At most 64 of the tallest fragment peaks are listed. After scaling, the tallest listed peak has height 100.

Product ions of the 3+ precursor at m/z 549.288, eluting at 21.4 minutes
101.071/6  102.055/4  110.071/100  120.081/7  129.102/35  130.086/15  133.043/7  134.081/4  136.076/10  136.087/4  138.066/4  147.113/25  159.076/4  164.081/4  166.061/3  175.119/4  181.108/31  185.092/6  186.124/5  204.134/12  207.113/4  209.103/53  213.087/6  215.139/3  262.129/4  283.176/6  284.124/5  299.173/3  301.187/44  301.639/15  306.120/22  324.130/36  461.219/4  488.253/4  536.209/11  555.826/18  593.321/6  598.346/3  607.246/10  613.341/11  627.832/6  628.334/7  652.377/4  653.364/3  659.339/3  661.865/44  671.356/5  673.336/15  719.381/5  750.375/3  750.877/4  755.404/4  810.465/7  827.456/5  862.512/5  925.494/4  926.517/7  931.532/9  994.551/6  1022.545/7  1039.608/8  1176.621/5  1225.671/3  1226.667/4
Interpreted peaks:
147.11: y1
204.13: y2
301.19: y3
461.22: y4
671.36: y6
827.46: y7
926.52: y8
1039.61: y9
555.83: y10²⁺
1225.67: y11
613.34: y11²⁺
661.87: y12²⁺
719.38: y13²⁺
209.10: b2
324.13: b3
536.21: b5
607.25: b6
488.25: b9²⁺
593.32: b11²⁺
673.34: b12²⁺
750.38: b14²⁺
129.10: y1-H2O
130.09: y1-NH3
186.12: y2-H2O
283.18: y3-H2O
306.12: b3-H2O
181.11: a2
185.09: internal DP-CO
213.09: internal DP
284.12: internal ADP
652.38: internal PN[+0.9840]ALVR
110.07: immonium H
133.04: immonium C(cam)
750.88: b14²⁺ iso1
1226.67: y11 iso1
Possible sequences: {"HADPN[+0.9840]ALVRPLC[+57.0215]PGK": 0.99}
Theoretical neutral mass: 1644.8406 Da
Measured neutral mass: 1644.842 Da

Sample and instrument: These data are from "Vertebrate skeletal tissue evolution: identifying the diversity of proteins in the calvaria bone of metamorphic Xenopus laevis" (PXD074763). The sample was obtained from Xenopus laevis. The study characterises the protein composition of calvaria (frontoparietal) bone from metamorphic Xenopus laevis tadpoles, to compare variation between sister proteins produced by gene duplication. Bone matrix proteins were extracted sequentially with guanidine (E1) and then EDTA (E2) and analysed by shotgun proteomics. Stage NF60 calvaria cleaned with collagenase/trypsin and dried, chondroitinase-treated, then extracted sequentially with 4 M guanidine (E1) and 0.5 M EDTA (E2). SP3 cleanup and trypsin digestion, reversed-phase nanoLC on UltiMate 3000 with Q Exactive HF-X, HCD. Sample details: material: calvaria bone (frontoparietal); time: stage NF60 (metamorphic tadpole). Protease: trypsin. The spectra come from Q Exactive HF-X, and fragmentation was by HCD.